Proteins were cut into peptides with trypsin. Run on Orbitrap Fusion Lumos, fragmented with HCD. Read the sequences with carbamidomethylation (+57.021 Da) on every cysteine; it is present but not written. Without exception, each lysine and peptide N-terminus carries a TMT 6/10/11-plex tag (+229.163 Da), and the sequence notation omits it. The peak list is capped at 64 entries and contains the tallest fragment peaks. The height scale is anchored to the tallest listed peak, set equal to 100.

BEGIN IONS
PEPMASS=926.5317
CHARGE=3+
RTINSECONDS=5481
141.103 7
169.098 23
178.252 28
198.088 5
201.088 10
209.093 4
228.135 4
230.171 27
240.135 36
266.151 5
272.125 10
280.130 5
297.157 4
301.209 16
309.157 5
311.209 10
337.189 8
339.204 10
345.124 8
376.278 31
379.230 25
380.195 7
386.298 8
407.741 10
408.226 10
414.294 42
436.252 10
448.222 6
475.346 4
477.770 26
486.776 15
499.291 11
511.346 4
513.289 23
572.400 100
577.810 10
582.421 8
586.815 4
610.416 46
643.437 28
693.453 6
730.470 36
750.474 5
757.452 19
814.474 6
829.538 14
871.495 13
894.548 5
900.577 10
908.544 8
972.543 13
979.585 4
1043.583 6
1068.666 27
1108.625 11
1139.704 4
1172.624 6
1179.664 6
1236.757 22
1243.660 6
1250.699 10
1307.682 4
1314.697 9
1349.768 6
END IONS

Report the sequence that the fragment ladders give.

Precursor record: m/z 926.5317 | charge 3+ | neutral mass 2776.573 Da.

y series read C-terminus first; origin at water plus a proton (19.018):
y1 376.278: +357.260 = K(+229.16)
y2 475.346: +99.068 = V
y3 572.400: +97.054 = P
y4 643.437: +71.037 = A
y5 730.470: +87.033 = S
y6 829.538: +99.068 = V
y7 900.577: +71.039 = A
y9 1068.666: +168.089 = a gap that may be A + P (this step gives no order)
y10 1139.704: +71.038 = A
y11 1236.757: +97.053 = P
The gap from the last y ion to the whole peptide (MH+) is 1540.82, which corresponds to an unresolved gap

For the b series, read from the N-terminus and start from a proton (1.007):
b1 301.209: +300.202 = A with the terminal +229.16
b2 414.294: +113.085 = L/I
b3 511.346: +97.052 = P
b4 610.416: +99.070 = V
b5 757.452: +147.036 = M(+15.99)
b6 814.474: +57.022 = G
b7 871.495: +57.021 = G
b8 972.543: +101.048 = T
b9 1043.583: +71.040 = A
b10 1172.624: +129.041 = E
b11 1243.660: +71.036 = A
b12 1314.697: +71.037 = A

From b 1314.697, y 1236.757 and the neutral mass: 227.13 = a gap that may be A + R, or L/I + N, or Q + V (this step gives no order)

From these steps alone: ALPVM(ox)GGTAEAA<227.13>PA<168.089>AVSAPVK. Any L could be I.

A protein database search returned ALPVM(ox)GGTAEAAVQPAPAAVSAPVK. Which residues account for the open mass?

VQ weighs 227.127, for the gap of 227.13.
PA weighs 168.090, for the gap of 168.089.
Whole peptide: calculated 2776.556 Da, measured 2776.573.

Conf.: 0.99
Peak annotations:
572.400	y3
610.416	b4
414.294	b2
730.470	y5
240.135	internal APA
376.278	y1
643.437	y4
230.171	intact tag
1068.666	y9
169.098	internal PA
1236.757	y11
757.452	b5
301.209	b1
829.538	y6
972.543	b8
871.495	b7
1108.625	b10-64
900.577	y7
339.204	internal PAAV
201.088	internal AE
408.226	internal PAPAA
272.125	internal AEA
1250.699	b12-64
1314.697	b12
582.421	a4
386.298	a2
337.189	internal PAPA
908.544	b8-64
141.103	internal PA-28
1349.768	b13-64
693.453	b5-64
814.474	b6
1043.583	b9
1243.660	b11
1179.664	b11-64
1172.624	b10
266.151	internal PAP
750.474	b6-64
1139.704	y10
228.135	internal VQ
475.346	y2
297.157	internal QPA
979.585	b9-64
511.346	b3